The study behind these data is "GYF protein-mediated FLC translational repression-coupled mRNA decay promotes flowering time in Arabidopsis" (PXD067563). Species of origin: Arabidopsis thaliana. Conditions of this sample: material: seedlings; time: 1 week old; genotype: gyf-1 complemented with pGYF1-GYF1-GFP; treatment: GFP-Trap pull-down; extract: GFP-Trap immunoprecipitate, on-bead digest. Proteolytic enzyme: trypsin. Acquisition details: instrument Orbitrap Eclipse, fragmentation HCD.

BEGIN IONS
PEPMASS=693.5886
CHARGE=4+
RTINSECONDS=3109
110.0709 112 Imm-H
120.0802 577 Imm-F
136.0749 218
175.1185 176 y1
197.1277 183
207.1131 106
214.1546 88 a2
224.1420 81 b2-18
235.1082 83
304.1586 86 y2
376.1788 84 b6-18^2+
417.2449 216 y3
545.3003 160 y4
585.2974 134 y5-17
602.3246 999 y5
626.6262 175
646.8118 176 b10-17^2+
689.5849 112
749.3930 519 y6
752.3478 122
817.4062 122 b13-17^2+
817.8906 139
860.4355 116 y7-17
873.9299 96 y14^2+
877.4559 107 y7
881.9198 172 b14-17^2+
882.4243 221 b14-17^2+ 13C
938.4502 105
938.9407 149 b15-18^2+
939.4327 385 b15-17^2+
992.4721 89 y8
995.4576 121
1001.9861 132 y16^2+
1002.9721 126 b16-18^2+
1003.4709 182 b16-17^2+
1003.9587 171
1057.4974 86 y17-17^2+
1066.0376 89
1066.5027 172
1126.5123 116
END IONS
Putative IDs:
1) QLDFHQQQQRPPFEDQFGQLER, 99%
Mods: none
Formula: C122H179N37O38
Calculated mass: 2770.3212 Da
Mass error: +1.5 ppm
Cleavages seen: 10 of 21
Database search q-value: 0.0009